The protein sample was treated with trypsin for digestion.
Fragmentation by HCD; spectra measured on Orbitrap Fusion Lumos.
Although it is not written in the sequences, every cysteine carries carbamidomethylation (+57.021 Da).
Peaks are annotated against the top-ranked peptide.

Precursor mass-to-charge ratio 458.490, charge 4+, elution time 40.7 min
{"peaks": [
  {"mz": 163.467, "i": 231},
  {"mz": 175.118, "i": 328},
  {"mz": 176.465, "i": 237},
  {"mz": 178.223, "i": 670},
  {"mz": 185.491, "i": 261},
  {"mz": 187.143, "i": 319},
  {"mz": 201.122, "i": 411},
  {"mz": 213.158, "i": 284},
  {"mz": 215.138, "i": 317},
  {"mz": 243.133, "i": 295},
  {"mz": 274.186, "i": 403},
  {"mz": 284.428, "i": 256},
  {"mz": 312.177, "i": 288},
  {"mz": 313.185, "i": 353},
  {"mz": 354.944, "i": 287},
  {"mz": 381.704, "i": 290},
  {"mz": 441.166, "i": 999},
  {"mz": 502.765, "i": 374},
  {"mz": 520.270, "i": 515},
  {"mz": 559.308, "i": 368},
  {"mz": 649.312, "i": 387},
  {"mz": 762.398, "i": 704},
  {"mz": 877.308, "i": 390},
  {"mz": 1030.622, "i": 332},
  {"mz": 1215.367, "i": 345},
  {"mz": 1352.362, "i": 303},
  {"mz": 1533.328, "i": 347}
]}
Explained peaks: 175.118 y1 +R, 312.177 y2 +H, 520.270 y4 +AH, 649.312 y5 +E, 762.398 y6 +I, 381.704 y6^2, 502.765 y8^2 +EI, 559.308 y9^2 +I, 213.158 b2 +VL
Suggested sequence: VLGDDVDIEIIEAHHR
Estimated confidence: secure
Modified residues: none; Calculated monoisotopic mass: 1829.9272 Da; Explained intensity: 34%; Bond coverage: 8 of 15; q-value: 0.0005; Residues the ladder does not order: V1-L2, G3-D7, E9-I10, A13-H14